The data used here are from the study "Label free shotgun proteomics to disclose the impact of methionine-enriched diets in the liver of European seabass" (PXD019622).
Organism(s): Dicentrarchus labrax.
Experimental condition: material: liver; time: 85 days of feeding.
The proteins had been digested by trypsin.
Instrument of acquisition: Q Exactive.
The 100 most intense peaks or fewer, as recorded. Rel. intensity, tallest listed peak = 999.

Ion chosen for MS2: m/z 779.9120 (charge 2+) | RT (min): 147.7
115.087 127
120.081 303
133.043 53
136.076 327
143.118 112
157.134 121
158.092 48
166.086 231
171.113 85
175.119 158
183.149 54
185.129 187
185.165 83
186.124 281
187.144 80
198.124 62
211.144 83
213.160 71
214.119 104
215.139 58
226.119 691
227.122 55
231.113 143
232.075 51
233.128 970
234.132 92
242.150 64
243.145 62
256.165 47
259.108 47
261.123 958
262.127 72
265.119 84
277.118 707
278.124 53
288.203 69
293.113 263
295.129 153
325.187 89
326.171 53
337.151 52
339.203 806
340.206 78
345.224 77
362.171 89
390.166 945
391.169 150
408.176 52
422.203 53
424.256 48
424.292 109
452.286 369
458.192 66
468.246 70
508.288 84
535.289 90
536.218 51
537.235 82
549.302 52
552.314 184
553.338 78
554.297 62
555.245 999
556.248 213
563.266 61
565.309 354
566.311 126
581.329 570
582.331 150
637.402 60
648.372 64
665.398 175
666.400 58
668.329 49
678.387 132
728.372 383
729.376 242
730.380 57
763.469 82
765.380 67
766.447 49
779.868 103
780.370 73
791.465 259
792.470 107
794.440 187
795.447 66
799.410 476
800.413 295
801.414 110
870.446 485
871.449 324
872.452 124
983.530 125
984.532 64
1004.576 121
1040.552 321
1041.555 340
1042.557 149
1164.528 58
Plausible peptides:
* NVPQLLEPIPYEF (0.99)
PTMs: none | Elemental formula: C75H111N15O21 | Error: +1.0 ppm | From protein: Large ribosomal subunit protein eL21 (rpl21, A0A8C4DNT6) | Location: 146-158 | Termini: one end was not made by the enzyme | Order not fixed by the main ion series: N1-V2, P3-L5
Peak annotations:
- 555.245: y4
- 390.166: internal PYE
- 339.203: internal PQL
- 277.118: y2-H2O
- 581.329: internal PQLLE
- 452.286: internal PQLL
- 136.076: imm(Y)
- 120.081: imm(F)
- 186.124: a2
- 166.086: y1
- 556.248: y4 13C
- 794.440: b7
- 552.314: b5
- 665.398: b6
- 295.129: y2
- 391.169: internal PYE 13C
- 582.331: internal PQLLE 13C
- 678.387: internal PQLLEP
- 1004.576: b9
- 214.119: b2
- 535.289: b5-NH3
- 325.187: internal VPQ
- 537.235: y4-H2O
- 340.206: internal PQL 13C
- 765.380: y6
- 458.192: y3
- 795.447: b7 13C
- 648.372: b6-NH3
- 637.402: a6
- 666.400: b6 13C
- 422.203: b4-NH3
- 278.124: y2-H2O 13C
- 668.329: y5
- 766.447: a7